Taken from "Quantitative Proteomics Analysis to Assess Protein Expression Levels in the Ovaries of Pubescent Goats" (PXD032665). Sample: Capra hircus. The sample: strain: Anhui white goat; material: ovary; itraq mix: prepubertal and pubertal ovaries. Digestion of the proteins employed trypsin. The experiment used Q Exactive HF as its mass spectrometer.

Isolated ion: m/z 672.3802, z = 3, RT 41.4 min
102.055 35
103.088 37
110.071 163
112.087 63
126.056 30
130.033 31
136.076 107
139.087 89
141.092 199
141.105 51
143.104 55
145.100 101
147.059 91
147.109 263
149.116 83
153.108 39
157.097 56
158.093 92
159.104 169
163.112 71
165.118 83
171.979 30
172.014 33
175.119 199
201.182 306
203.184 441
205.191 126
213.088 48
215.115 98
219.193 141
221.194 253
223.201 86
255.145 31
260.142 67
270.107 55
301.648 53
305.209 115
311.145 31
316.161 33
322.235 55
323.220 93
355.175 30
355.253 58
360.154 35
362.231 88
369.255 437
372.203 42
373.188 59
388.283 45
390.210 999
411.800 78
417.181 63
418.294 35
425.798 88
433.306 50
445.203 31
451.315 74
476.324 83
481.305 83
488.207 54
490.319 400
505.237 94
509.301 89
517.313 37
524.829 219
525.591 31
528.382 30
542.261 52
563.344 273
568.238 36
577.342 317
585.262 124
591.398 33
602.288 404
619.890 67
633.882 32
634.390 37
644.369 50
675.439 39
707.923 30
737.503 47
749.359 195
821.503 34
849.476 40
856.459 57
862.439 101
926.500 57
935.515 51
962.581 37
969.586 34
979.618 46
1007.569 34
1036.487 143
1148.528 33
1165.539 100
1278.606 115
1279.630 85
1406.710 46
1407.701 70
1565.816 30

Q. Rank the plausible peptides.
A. [iTRAQ8plex]-K[iTRAQ8plex]LEC[Propionamide]IFPDGTGR
Probability: 0.90

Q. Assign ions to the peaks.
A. 175.119 [y1+], 390.210 [y4+], 505.237 [y5+], 602.288 [y6+], 301.648 [y6++], 749.359 [y7+], 862.439 [y8+], 1036.487 [y9+], 1165.539 [y10+], 1278.606 [y11+], 737.503 [b1+], 369.255 [b1++], 425.798 [b2++], 490.319 [b3++], 577.342 [b4++], 633.882 [b5++], 158.093 [y1-NH3+], 215.115 [y2-NH3+], 316.161 [y3-NH3+], 372.203 [y4-H2O+], 373.188 [y4-NH3+], 488.207 [y5-NH3+], 585.262 [y6-NH3+], 213.088 [internal PD], 270.107 [internal PDG], 360.154 [internal FPD], 417.181 [internal LEC[Propionamide]], 102.055 [Imm-E], 112.087 [Imm-R-NH3]

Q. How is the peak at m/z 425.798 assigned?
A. You are looking at b2++ at m/z 425.798, which corresponds to the first 2 residues (KL), charge 2+.

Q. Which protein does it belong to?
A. Nidogen-2 (NID2, A0A452F5Y3), residues 1228 to 1239.